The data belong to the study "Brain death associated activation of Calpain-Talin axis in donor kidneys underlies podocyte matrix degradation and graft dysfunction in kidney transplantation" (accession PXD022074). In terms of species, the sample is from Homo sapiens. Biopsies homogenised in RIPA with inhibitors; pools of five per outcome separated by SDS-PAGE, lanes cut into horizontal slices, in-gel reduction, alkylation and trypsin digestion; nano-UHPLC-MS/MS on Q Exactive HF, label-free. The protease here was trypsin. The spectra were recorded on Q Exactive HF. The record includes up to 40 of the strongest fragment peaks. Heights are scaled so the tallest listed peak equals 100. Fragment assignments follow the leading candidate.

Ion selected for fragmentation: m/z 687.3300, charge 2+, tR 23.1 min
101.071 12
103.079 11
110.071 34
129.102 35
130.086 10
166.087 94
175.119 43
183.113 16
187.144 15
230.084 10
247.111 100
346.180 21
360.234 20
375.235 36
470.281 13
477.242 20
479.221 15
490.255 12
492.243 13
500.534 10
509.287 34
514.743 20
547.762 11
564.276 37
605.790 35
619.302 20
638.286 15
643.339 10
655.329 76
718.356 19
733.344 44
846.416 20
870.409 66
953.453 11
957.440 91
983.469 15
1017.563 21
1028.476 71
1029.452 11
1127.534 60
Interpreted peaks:
m/z 175.119: y1+
m/z 375.235: y3+
m/z 619.302: y5+
m/z 733.344: y6+
m/z 870.409: y7+
m/z 957.440: y8+
m/z 479.221: y8++
m/z 1028.476: y9+
m/z 514.743: y9++
m/z 1127.534: y10+
m/z 564.276: y10++
m/z 247.111: b2+
m/z 346.180: b3+
m/z 183.113: b2-CH4SO+
m/z 655.329: precursor-CH4SO++
m/z 110.071: imm. H
Putative IDs: {"VM(+15.99)VASHNEDTVR": 0.99}
Monoisotopic mass: 1372.6405 Da | Precursor error: +3.6 ppm | Share of listed intensity explained: 61% | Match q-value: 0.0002 | Source protein: Proline dehydrogenase 1, mitochondrial (PRODH, O43272) | Position in protein: 493-504 | Taxon: Homo sapiens | Neutral mass: 1372.645 Da | Residues whose order the peaks leave open: V1-M2, E8-D9, T10-V11